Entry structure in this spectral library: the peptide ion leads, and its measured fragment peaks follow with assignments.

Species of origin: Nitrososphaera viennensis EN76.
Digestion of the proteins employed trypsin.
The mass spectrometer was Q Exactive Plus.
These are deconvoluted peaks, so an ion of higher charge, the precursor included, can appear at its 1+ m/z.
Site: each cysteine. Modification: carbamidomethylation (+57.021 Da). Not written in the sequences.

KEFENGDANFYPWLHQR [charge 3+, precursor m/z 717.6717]
159.091   1 (immonium W), 172.072   3 (internal NG), 175.119   4 (y1), 185.129   1, 216.098   1 (internal EN-CO), 223.457   3,
240.133   3 (b2-H2O), 244.092   3 (internal EN), 264.591   1, 267.653   1, 271.140   1, 284.138   4 (internal PW),
299.170   2, 314.173   2, 440.236   9 (y3), 553.320   8 (y4), 640.545   2, 685.888   1,
739.400   9 (y5), 767.027   1, 819.421   3 (y6-NH3), 820.340   3 (b7), 836.453   100 (y6), 891.380   2 (b8),
909.444   1, 988.409   2 (b9-NH3), 999.511   6 (y7), 1005.419   18 (b9), 1029.510   1, 1135.479   2 (b10-NH3),
1152.497   8 (b10), 1153.474   1, 1176.599   1, 1192.588   5, 1315.579   2
Confidence: 0.99

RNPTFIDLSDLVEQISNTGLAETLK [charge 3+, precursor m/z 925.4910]
197.128   1, 201.123   5 (internal LS), 213.160   2 (internal LV), 214.155   2 (internal QI-CO), 216.098   1 (internal NT), 229.118   10 (internal ID),
240.098   9 (internal EQ-H2O), 242.149   1 (internal QI), 258.108   10 (internal EQ), 260.197   4 (y2), 271.152   6 (b2), 298.140   3 (internal DLS-H2O),
302.135   1 (internal AET), 303.130   2 (internal SNT), 316.150   5 (internal DLS), 325.186   2, 328.185   2 (internal DLV), 342.202   1 (internal IDL),
353.182   1 (internal EQI-H2O), 357.177   5 (internal VEQ), 361.244   16 (y3), 371.194   2 (internal EQI), 397.209   1, 413.165   2,
415.219   2 (internal SDLV), 429.235   1 (internal IDLS), 431.177   4 (internal DLSD), 440.215   1, 457.231   2 (internal DLVE), 469.252   7 (b4),
472.280   2 (y4-H2O), 473.235   1, 490.287   11 (y4), 526.249   4, 544.261   6, 561.325   17 (y5),
574.285   1 (internal PTFID), 616.320   12 (b5), 622.835   2, 643.330   2, 655.306   2, 656.293   1,
657.344   1, 673.315   2, 674.409   4 (y6), 677.364   1 (b12-H2O^2), 701.407   3 (a6), 729.404   21 (b6),
731.430   21 (y7), 756.365   1, 772.379   1, 815.431   2, 832.477   13 (y8), 844.431   43 (b7),
869.435   1, 929.498   3 (y9-NH3), 946.521   19 (y9), 957.516   26 (b8), 1015.542   6 (y10-H2O), 1016.529   12 (y10-NH3),
1026.536   5 (b9-H2O), 1033.552   82 (y10), 1044.547   12 (b9), 1128.619   4 (y11-H2O), 1141.563   12 (b10-H2O), 1146.636   30 (y11),
1159.574   100 (b10), 1239.639   1, 1254.642   2 (b11-H2O), 1256.677   5 (y12-H2O), 1257.673   9 (y12-NH3), 1272.659   53 (b11),
1274.692   19 (y12), 1325.717   1, 1343.732   6 (a12), 1367.713   1, 1368.706   4, 1371.727   42 (b12),
1385.725   8 (y13-H2O), 1387.711   2, 1403.739   26 (y13), 1472.776   1 (a13), 1485.783   3 (y14-NH3), 1500.757   4,
1500.772   20 (b13), 1502.788   5, 1628.832   12 (b14), 1741.910   8 (b15), 1828.972   1
Confidence: 0.99